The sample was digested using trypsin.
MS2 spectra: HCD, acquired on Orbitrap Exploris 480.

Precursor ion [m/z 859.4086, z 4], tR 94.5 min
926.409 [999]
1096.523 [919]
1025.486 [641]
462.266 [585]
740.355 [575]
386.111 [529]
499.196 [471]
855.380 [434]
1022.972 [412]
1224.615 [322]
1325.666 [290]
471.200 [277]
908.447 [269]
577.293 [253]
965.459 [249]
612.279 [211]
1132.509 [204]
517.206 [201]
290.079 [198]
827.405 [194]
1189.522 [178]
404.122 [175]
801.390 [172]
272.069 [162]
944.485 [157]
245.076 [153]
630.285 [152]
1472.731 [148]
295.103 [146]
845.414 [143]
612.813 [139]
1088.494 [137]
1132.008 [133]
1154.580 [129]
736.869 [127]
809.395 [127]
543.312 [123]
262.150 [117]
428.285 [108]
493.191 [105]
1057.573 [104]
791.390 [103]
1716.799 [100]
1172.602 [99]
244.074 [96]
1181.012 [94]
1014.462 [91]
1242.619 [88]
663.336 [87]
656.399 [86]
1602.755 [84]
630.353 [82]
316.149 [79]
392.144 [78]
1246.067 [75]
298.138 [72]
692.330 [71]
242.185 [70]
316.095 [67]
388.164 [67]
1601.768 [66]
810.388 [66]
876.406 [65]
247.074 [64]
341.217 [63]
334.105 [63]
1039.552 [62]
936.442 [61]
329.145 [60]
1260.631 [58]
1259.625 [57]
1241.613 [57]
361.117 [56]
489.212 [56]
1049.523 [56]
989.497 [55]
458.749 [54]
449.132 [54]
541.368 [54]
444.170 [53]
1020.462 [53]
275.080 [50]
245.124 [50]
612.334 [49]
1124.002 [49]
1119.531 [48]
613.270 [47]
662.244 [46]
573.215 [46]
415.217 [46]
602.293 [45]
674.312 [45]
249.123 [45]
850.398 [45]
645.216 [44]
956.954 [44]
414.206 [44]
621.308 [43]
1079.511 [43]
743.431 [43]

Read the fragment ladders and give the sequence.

Precursor record: m/z 859.4086 | charge 4+ | neutral mass 3433.605 Da.

y series, C-terminal residue first, counted from water plus a proton (19.018):
y2 262.150: +243.132 = maybe D + K, or R + S; order not shown
y4 462.266: +200.116 = maybe L/I + S, or T + V; order not shown
y5 577.293: +115.027 = D
y6 740.355: +163.062 = Y
y7 855.380: +115.025 = D
y8 926.409: +71.029 = A
y9 1025.486: +99.077 = V
y10 1096.523: +71.037 = A
y11 1224.615: +128.092 = K
y12 1325.666: +101.051 = T
y13 1472.731: +147.065 = F
y14 1601.768: +129.037 = E
y15 1716.799: +115.031 = D
Beyond the last y ion, up to the whole peptide (MH+): 1717.81 = residues left unassigned

b ladder, read from the N-terminal end, beginning with a proton (1.007):
b2 290.079: +289.072 = maybe C(+57.02) + E; order not shown
b3 404.122: +114.043 = N
b4 517.206: +113.084 = L/I
b5 630.285: +113.079 = L/I
b7 845.414: +215.129 = maybe K + S; order not shown
b8 944.485: +99.071 = V
b9 1057.573: +113.088 = L/I
b10 1172.602: +115.029 = D
b11 1259.625: +87.023 = S

Joining the ladders at b 1259.625 and y 1716.799: 459.20 = residues left unassigned

Putting the steps together: [gap 289.072]NLL[gap 215.129]VLDS[gap 459.20]DEFTKAVADYD[gap 200.116][gap 243.132]. This is not a full sequence. Each L may be isoleucine.

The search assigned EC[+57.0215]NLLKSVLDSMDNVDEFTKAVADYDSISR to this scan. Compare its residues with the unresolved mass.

289.072 = EC[+57.0215] (calculated 289.073)
215.129 = KS (calculated 215.127)
459.20 = MDNV (calculated 459.179)
200.116 = SI (calculated 200.116)
243.132 = SR (calculated 243.133)
Total: 3433.602 Da calculated, 3433.605 Da from the precursor.

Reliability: firm, 99%
What each peak is: 242.185 [int. LK], 245.076 [int. DE], 245.124 [y2-NH3], 247.074 [int. MD], 249.123 [int. FT], 262.150 [y2], 272.069 [b2-H2O], 275.080 [int. C[+57.0215]N], 290.079 [b2], 298.138 [int. LDS-H2O], 316.095 [int. DSM-H2O], 316.149 [int. LDS], 329.145 [int. DNV], 334.105 [int. DSM], 341.217 [int. NLL], 361.117 [int. MDN], 386.111 [b3-H2O], 388.164 [int. C[+57.0215]NL], 392.144 [int. DEF], 404.122 [b3], 414.206 [b7-H2O++], 415.217 [int. SVLD], 428.285 [int. LKSV], 444.170 [int. DNVD], 449.132 [int. DSMD], 462.266 [y4], 489.212 [a4], 493.191 [int. DEFT], 499.196 [b4-H2O], 517.206 [b4], 577.293 [y5], 602.293 [a5], 612.279 [b5-H2O], 612.813 [y11++], 621.308 [b11-H2O++], 630.285 [b5], 663.336 [y12++], 736.869 [y13++], 740.355 [y6], 801.390 [y14++], 827.405 [b7-H2O], 845.414 [b7], 850.398 [y15-NH3++], 855.380 [y7], 908.447 [y16++], 926.409 [y8], 944.485 [b8], 956.954 [y17-NH3++], 965.459 [y17++], 1014.462 [y18-NH3++], 1022.972 [y18++], 1025.486 [y9], 1039.552 [b9-H2O], 1057.573 [b9], 1088.494 [y19++], 1096.523 [y10], 1132.008 [y20++], 1132.509 [y20++ 13C], 1154.580 [b10-H2O], 1172.602 [b10], 1181.012 [y21-NH3++], 1189.522 [y21++], 1224.615 [y11], 1241.613 [b11-H2O], 1246.067 [y22++], 1259.625 [b11], 1260.631 [b11 13C], 1325.666 [y12], 1472.731 [y13], 1601.768 [y14], 1716.799 [y15]